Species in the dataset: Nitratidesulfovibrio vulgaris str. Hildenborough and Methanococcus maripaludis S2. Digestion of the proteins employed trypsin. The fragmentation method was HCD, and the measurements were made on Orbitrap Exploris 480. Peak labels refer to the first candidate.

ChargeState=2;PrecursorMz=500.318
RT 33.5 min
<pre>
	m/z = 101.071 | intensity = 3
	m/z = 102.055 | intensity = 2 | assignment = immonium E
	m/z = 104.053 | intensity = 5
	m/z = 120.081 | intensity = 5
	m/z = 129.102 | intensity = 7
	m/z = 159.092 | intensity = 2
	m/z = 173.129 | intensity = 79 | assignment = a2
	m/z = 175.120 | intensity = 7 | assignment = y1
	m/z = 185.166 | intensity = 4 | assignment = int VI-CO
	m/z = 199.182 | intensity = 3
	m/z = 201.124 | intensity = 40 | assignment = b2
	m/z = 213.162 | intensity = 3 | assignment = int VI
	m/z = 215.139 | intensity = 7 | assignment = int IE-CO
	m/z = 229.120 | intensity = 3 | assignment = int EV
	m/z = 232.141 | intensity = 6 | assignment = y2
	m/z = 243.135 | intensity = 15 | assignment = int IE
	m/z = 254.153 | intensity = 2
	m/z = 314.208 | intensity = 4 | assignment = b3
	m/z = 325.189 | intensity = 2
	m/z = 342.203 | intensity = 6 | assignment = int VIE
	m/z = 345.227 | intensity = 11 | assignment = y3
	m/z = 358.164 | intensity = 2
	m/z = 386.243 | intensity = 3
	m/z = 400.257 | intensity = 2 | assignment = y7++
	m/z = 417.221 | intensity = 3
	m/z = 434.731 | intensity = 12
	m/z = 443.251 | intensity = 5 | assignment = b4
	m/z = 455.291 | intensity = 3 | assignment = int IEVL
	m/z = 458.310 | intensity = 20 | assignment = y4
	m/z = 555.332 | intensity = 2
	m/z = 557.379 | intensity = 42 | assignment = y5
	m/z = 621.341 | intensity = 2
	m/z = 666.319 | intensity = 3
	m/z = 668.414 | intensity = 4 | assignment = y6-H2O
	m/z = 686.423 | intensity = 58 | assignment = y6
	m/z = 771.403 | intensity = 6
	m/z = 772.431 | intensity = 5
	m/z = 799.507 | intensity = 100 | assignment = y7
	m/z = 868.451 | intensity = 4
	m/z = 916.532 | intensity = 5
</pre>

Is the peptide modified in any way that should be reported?
No, none.

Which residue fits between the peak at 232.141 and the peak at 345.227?
The gap equals 113.086 and corresponds to leucine or isoleucine (L/I), which has a residue mass of 113.084.

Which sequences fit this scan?
TVIEVLIGR, probability 99%

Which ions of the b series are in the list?
b2, b3 and b4.

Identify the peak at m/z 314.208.
The ion at m/z 314.208 is b3, corresponding to the first 3 residues (TVI), charge 1+.

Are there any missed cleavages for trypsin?
Zero missed sites.

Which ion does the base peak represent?
Peak at m/z 799.507, assigned y7: the last 7 residues (IEVLIGR), charge 1+.